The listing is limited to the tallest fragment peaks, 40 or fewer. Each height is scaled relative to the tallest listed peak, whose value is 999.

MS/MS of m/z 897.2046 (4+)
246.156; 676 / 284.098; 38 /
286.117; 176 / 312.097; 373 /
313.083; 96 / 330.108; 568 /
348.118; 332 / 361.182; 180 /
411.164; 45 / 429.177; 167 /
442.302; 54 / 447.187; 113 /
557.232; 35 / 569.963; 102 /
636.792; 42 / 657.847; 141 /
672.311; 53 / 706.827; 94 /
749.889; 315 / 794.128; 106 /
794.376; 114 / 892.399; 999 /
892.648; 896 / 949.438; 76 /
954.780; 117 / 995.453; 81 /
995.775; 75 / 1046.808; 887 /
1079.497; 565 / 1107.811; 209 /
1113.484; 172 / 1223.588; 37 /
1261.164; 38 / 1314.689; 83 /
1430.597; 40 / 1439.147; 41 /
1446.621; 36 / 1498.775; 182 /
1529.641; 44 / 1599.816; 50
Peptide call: YQHLDKTEEGAASVSSLAVTPSPATDSSDKAPVVK
Match confidence: 60%
Alternative assignments: something else (prob. 40%)
Identified fragments: y4 (442.30) | b11++ (636.79) | y13++ (657.85) | b12++ (672.31) | b13-H2O++ (706.83) | y15++ (749.89) | y13 (1314.69) | y15 (1498.78) | y16 (1599.82)

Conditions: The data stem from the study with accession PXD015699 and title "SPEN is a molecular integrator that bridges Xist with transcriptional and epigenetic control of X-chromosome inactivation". The sample analysed here came from Mus musculus. Sample details: material: nuclear extract; extract: GFP-trap immunoprecipitate. The peptides come from proteins digested with trypsin. Run on Q Exactive HF-X, fragmented with HCD.